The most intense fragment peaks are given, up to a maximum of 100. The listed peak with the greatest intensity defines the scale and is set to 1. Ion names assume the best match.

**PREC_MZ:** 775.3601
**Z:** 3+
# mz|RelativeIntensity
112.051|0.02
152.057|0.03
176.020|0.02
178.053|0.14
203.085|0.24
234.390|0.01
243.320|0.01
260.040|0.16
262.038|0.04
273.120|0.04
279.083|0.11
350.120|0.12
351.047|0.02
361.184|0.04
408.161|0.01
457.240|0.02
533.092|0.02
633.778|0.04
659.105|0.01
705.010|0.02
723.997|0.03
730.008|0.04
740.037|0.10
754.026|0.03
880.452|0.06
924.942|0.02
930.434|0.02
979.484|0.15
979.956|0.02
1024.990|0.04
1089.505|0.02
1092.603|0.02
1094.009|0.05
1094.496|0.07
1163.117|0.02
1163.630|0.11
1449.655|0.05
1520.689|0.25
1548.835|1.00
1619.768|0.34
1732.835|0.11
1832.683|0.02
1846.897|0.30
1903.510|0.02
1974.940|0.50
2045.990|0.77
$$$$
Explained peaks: 1449.655 = y11+, 1520.689 = y12+ +A, 1619.768 = y13+ +V, 1732.835 = y14+ +I, 1846.897 = y15+ +N, 1974.940 = y16+ +Q, 2045.990 = y17+ +A, 279.083 = b2+ +M[Oxidation]M, 350.120 = b3+ +A, 754.026 = p-CH4SO+++, 203.085 = internal-MA
Best candidate: M[Oxidation]MAQNIVAWRDENGQFQNR
Match confidence: 0.50
Also possible: MM[Oxidation]AQNIVAWRDENGQFQNR 0.40
These differ only in where the modification sits.
Protein: Protein YhgF (yhgF, P46837)
Organism: Escherichia coli

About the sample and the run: The material is from Escherichia coli. Sample details: strain: chi1488 (minicell-producing); material: minicells (cell poles); extract: anti-GFP pull-down of MS2-GFP-bound RNA, on-bead tryptic digest. The protease here was trypsin. Instrument | Q Exactive Plus. Multiply charged fragments may be listed at their singly charged m/z, since the data were charge-deconvoluted.